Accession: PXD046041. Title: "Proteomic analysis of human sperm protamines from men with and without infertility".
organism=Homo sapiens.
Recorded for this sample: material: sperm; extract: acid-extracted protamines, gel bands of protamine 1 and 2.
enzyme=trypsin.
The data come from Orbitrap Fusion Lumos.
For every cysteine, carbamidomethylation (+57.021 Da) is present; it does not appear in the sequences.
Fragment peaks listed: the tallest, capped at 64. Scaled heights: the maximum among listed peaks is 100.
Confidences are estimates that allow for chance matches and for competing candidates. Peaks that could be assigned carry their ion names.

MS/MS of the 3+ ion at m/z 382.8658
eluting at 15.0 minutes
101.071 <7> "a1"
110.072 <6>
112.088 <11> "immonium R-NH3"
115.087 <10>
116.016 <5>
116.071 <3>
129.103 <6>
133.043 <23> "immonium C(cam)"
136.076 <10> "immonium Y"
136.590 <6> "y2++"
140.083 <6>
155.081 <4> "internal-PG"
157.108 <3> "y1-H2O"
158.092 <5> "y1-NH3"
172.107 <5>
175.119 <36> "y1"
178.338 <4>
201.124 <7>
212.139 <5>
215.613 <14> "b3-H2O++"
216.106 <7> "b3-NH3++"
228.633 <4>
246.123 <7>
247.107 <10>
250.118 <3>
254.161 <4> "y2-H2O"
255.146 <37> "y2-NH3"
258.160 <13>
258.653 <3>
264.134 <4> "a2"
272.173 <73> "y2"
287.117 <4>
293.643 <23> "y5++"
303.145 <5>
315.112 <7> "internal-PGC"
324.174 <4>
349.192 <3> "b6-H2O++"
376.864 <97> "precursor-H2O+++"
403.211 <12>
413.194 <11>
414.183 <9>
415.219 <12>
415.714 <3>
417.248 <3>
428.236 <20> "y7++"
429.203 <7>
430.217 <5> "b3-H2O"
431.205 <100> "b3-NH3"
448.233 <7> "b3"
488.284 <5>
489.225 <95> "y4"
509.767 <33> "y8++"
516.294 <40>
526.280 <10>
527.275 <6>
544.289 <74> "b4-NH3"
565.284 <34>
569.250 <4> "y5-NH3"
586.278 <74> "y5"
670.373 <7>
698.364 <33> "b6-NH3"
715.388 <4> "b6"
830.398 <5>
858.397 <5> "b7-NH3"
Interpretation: QYRLPGCPR
Probability: 0.99
Also possible: -
Modifications: only the fixed ones | Monoisotopic mass: 1145.5764 Da | Mass error: -0.7 ppm | Intensity explained: 75% | Bonds covered: 8 of 8 | Source protein: Serine protease inhibitor Kazal-type 2 (SPINK2, P20155) | Protein positions: 38-46 | Taxon: Homo sapiens | Precursor neutral mass: 1145.576 Da | Peptide ends: one end was not made by the enzyme